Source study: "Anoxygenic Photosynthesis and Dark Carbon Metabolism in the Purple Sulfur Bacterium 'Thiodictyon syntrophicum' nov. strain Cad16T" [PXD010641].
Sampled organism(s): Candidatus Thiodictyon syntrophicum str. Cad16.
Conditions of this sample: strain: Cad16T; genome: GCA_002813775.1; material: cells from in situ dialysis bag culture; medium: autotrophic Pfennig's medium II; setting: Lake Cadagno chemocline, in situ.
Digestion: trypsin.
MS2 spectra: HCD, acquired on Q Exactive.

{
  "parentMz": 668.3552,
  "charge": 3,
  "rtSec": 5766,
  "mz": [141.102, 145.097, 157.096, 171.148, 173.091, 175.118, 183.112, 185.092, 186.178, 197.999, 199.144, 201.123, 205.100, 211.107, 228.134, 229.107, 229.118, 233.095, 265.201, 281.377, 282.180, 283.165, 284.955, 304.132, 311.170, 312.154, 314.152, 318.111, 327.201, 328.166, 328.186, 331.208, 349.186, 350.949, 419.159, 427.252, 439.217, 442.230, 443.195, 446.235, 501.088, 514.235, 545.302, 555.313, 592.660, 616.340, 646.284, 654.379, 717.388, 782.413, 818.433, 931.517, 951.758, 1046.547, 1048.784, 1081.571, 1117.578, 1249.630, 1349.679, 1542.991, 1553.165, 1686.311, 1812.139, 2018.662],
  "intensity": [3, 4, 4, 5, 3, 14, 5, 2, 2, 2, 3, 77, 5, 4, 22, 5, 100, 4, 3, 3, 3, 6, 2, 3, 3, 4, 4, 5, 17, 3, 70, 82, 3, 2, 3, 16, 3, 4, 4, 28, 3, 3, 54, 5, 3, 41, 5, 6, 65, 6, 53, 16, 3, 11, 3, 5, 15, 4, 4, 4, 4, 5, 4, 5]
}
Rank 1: DLVVQVTMADLTTAVDGVR, very high, 99%
PTMs: none | Share of listed intensity explained: 85% | Bonds covered: 15 of 18 | Precursor neutral mass: 2002.044 Da | Residues whose order the peaks leave open: D1-L2, T7-M8, G17-V18
What each peak is:
ion	m/z
b2	229.118
y3	331.208
a2	201.123
b3	328.186
y7	717.388
y5	545.302
y8	818.433
y6	616.340
y4	446.235
int(VQ)	228.134
int(VVQ)	327.201
b4	427.252
y9	931.517
y11	1117.578
y1	175.118
y10	1046.547
b6	654.379
int(TM-CO)	205.100
int(VV-CO)	171.148
b5	555.313
int(MAD)	318.111
b2-H2O	211.107
y13	1349.679
int(TM)	233.095
int(TA-CO)	145.097
int(GV)	157.096
int(TMAD)	419.159
int(TMA)	304.132
int(TA)	173.091
int(VV)	199.144